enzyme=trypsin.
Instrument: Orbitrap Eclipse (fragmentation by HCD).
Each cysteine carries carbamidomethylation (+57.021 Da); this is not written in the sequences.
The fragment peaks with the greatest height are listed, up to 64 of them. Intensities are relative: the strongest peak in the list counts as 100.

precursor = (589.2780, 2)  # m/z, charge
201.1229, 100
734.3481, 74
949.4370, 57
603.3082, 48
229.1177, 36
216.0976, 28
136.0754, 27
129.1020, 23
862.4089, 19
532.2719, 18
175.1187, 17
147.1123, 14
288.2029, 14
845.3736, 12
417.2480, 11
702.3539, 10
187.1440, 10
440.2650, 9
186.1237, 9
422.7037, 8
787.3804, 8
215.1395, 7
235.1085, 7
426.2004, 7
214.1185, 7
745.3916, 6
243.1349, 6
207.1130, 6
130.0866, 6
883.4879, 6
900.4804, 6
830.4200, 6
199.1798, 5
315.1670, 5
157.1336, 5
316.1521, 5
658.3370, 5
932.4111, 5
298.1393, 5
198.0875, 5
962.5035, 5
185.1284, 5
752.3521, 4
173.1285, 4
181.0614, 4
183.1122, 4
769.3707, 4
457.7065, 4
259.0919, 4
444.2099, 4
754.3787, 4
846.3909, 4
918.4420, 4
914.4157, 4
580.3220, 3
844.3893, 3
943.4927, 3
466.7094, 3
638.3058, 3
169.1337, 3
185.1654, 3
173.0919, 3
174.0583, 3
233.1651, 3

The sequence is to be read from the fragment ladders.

Since the precursor at m/z 589.2780 has charge 2+, its neutral mass is 1176.541 Da.

y series, C-terminal residue first, counted from water plus a proton (19.018):
y1 175.1187: +156.1009 = R
y2 288.2029: +113.0842 = L/I
y3 417.2480: +129.0451 = E
y4 532.2719: +115.0239 = D
y5 603.3082: +71.0363 = A
y6 734.3481: +131.0399 = M
y7 862.4089: +128.0608 = Q
y8 949.4370: +87.0281 = S
Gap from the last y ion to MH+: 228.11 = a gap that fits D + L/I, or E + V, or M + P (order open)

Reading from the N-terminal end, the b series starts at a proton (1.007):
b2 229.1177: +228.1104 = a gap that fits D + L/I, or E + V, or M + P (order open)
b3 316.1521: +87.0344 = S
b4 444.2099: +128.0578 = Q

Sequence with mass gaps: [228.1104]SQMADELR. L is written for L/I.

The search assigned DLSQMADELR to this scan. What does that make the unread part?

228.1104 Da is DL, whose residues add up to 228.111.
Calculated mass 1176.544 Da; observed 1176.541 Da.

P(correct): 99%
Fragment matches: 175.1187 y1 | 288.2029 y2 | 417.2480 y3 | 532.2719 y4 | 603.3082 y5 | 734.3481 y6 | 862.4089 y7 | 949.4370 y8 | 229.1177 b2 | 316.1521 b3 | 444.2099 b4 | 844.3893 y7-18 | 845.3736 y7-17 | 422.7037 y7-18^2+ | 932.4111 y8-17 | 466.7094 y8-17^2+ | 298.1393 b3-18 | 426.2004 b4-18 | 201.1229 a2 | 198.0875 internal SQ-18 | 215.1395 internal EL-28 | 216.0976 internal SQ | 243.1349 internal EL